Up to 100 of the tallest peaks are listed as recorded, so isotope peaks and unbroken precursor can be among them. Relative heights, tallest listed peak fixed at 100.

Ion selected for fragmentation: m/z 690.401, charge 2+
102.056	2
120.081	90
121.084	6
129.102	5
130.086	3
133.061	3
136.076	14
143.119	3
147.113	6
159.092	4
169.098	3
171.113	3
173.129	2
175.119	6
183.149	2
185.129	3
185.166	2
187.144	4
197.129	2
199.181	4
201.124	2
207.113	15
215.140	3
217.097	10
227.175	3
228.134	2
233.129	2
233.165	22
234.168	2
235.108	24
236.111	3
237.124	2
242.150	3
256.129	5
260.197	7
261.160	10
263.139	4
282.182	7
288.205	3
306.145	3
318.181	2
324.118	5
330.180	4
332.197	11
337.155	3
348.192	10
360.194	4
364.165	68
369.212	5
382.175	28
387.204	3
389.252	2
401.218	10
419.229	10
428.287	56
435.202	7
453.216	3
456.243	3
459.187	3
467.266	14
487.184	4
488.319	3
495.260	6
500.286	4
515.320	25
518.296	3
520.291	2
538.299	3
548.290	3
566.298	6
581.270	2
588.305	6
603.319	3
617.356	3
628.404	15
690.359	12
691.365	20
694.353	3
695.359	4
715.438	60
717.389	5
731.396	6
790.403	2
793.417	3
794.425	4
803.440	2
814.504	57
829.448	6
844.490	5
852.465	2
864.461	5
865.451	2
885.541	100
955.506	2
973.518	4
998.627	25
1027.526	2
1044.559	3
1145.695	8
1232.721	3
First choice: FSFIAVSLSPALK
Probability: 0.99
Also possible: none
Modifications: none | Elemental formula: C67H106N14O17 | Explained intensity: 76% | Measured neutral mass: 1378.787 Da
Interpreted peaks: 120.08: imm. F | 121.08: imm. F iso1 | 129.10: y1-18 | 130.09: y1-17 | 143.12: AV-28 internal | 147.11: y1 | 169.10: PA internal | 171.11: AV internal | 173.13: SL-28 internal | 185.13: IA internal | 201.12: SL internal | 207.11: a2 | 217.10: b2-18 | 233.17: FI-28 internal | 234.17: FI-28 internal iso1 | 235.11: b2 | 236.11: b2 iso1 | 256.13: SPA internal | 260.20: y2 | 261.16: FI internal | 282.18: PAL internal | 330.18: SFI-18 internal | 332.20: FIA internal | 348.19: SFI internal | 364.17: b3-18 | 369.21: LSPA internal | 382.18: b3 | 419.23: SFIA internal | 428.29: y4 | 467.27: a4 | 495.26: b4 | 515.32: y5 | 538.30: a5 | 548.29: b5-18 | 566.30: b5 | 628.40: y6 | 715.44: y7 | 814.50: y8 | 885.54: y9 | 998.63: y10 | 1145.70: y11 | 1232.72: y12

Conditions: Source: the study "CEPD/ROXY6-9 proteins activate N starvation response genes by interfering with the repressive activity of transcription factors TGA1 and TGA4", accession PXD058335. The specimen is from Arabidopsis thaliana. Conditions of this sample: strain: Col-0; material: root; treatment: biotin 150 µM, 1 h; extract: streptavidin pull-down of biotinylated proteins. Proteins were cut into peptides with trypsin. The experiment used Q Exactive HF as its mass spectrometer. Where isotope peaks gave a fragment's charge, it was converted to its singly charged m/z.